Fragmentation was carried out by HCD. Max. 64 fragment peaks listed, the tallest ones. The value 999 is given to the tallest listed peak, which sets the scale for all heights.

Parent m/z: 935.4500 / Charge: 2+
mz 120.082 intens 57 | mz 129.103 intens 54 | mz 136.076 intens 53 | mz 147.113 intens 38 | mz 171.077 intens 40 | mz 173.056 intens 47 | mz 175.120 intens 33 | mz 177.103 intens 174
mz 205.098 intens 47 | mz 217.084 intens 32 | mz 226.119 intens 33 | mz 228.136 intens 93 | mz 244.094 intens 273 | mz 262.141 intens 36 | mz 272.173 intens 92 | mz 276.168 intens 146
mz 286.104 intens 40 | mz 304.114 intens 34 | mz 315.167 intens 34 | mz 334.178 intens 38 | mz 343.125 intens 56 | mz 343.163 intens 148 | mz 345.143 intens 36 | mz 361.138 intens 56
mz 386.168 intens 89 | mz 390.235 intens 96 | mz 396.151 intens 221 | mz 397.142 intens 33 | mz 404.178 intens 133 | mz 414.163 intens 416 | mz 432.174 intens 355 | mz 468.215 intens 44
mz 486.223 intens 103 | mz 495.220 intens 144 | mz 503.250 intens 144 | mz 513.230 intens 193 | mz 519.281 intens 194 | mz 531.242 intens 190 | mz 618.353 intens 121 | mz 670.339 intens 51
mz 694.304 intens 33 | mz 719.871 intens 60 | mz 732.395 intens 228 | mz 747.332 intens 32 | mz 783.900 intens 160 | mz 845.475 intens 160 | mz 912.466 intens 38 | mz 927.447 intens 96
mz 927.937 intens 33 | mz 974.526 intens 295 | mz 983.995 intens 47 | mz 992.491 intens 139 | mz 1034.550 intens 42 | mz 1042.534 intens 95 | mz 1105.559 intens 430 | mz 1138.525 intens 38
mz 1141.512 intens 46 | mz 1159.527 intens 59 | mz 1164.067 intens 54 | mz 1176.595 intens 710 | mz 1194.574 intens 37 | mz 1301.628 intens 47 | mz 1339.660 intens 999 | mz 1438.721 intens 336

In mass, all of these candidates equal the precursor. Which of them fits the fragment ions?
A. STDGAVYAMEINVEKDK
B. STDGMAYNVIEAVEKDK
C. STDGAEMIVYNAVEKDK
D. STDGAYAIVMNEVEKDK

Answer A: STDGAVYAMEINVEKDK.

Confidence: almost certain
Fragment ions:
1339.660 y11+
1176.595 y10+
1105.559 y9+
414.163 b5-H2O+
432.174 b5+
1438.721 y12+
974.526 y8+
244.094 internal DGA
732.395 y6+
519.281 y4+
513.230 b6-H2O+
531.242 b6+
845.475 y7+
783.900 y14++
343.163 internal NVE
503.250 a6+
404.178 a5+
618.353 y5+
390.235 y3+
228.136 internal IN
719.871 y12++
361.138 b4+
343.125 b4-H2O+
129.103 y1-H2O+
136.076 Y immonium
670.339 y11++
173.056 internal DG
286.104 b3-H2O+
171.077 b2-H2O+
1138.525 b11+
147.113 y1+
334.178 internal AVY
345.143 internal TDGA
262.141 y2+
304.114 b3+
694.304 b7+
747.332 b8-H2O+
217.084 internal TD